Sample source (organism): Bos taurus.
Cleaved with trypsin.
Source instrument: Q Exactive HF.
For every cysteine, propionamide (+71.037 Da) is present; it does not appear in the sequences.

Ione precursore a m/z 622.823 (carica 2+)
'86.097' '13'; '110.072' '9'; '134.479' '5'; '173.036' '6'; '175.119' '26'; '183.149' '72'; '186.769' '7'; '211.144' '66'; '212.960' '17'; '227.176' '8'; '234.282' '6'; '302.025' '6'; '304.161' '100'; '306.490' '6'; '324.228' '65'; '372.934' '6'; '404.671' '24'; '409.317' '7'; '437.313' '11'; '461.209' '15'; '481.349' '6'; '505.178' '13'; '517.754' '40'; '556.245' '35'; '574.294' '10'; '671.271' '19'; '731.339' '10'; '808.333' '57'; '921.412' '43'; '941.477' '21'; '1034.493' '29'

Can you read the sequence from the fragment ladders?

Precursor (2+) at m/z 622.823: neutral mass 1243.631 Da.

The y ions, taken from the C-terminus, build up from water plus a proton (19.018):
y1 175.119: +156.101 = R
y2 304.161: +129.042 = E
y4 556.245: +252.084 = a mass that would fit D + H
y5 671.271: +115.026 = D
y6 808.333: +137.062 = H
y7 921.412: +113.079 = L/I
y8 1034.493: +113.081 = L/I
How far from the last y ion to MH+? 210.15 = a mass that would fit L/I + P

b series, read from the N-terminus, starting from a proton (1.007):
b2 211.144: +210.137 = a mass that would fit L/I + P
b3 324.228: +113.084 = L/I
b4 437.313: +113.085 = L/I
b? 941.477: +504.164 = a gap of unknown composition
Going from the last b ion to the whole peptide (MH+ minus water): 285.15 = a mass that would fit E + R, or V + W

Putting the steps together: <gap 210.137>LLHD<gap 252.084>ER. This is not a full sequence. I and L are not distinguished.

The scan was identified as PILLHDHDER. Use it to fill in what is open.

- PI: calculated 210.137, observed 210.137
- HD: calculated 252.086, observed 252.084
Total: 1243.631 Da calculated, 1243.631 Da from the precursor.

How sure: very strong, 99%
Annotation:
175.119	y1 +R
304.161	y2 +E
556.245	y4 +HD
671.271	y5 +D
808.333	y6 +H
404.671	y6(2+)
921.412	y7 +L
461.209	y7(2+)
1034.493	y8 +L
517.754	y8(2+)
574.294	y9(2+) +I
211.144	b2 +PI
324.228	b3 +L
437.313	b4 +L
941.477	b8
183.149	a2
409.317	a4
227.176	int IL
505.178	int HDHD
86.097	imm. L/I
110.072	imm. H